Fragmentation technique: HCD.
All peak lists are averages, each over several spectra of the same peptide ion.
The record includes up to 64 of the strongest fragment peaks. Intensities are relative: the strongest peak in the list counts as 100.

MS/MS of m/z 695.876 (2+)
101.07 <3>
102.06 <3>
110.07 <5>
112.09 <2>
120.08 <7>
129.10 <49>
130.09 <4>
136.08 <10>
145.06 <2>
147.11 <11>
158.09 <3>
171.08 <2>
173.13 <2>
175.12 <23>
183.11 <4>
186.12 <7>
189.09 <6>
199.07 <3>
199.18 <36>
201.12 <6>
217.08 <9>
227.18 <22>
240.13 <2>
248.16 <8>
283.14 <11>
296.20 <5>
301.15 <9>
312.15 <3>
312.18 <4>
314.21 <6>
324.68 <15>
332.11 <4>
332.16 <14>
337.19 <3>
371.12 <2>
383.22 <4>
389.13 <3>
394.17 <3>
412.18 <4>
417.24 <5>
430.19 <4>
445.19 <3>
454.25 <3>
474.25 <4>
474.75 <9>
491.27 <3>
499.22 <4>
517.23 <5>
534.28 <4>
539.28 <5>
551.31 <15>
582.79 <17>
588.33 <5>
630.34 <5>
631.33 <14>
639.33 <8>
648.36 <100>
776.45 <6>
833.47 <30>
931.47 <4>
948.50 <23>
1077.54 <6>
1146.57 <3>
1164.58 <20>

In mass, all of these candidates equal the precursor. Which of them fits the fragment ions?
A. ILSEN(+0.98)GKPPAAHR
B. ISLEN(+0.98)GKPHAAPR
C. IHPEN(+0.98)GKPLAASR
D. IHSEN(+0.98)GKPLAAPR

A, that is, ILSEN(+0.98)GKPPAAHR.

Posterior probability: 99%
Annotation: 102.06 is imm(E), 110.07 is imm(H), 112.09 is imm(R-NH3), 158.09 is y1-NH3, 173.13 is internal LS-CO, 175.12 is y1, 183.11 is internal LS-H2O, 186.12 is internal GK, 189.09 is internal SE-CO, 199.07 is internal SE-H2O, 199.18 is a2, 201.12 is internal LS, 217.08 is internal SE, 227.18 is b2, 240.13 is internal PAA, 296.20 is b3-H2O, 301.15 is internal N(+0.98)GK, 312.18 is y2, 314.21 is b3, 324.68 is y6++, 332.11 is internal SEN(+0.98), 337.19 is internal PPAA, 383.22 is y3, 389.13 is internal SEN(+0.98)G, 417.24 is y8++, 430.19 is internal EN(+0.98)GK, 445.19 is internal LSEN(+0.98), 454.25 is y4, 474.25 is internal PPAAH, 474.75 is y9++, 534.28 is y5-NH3, 539.28 is y10++, 551.31 is y5, 582.79 is y11++, 631.33 is y6-NH3, 639.33 is y12++, 648.36 is y6, 776.45 is y7, 833.47 is y8, 931.47 is y9-NH3, 948.50 is y9, 1077.54 is y10, 1146.57 is y11-H2O, 1164.58 is y11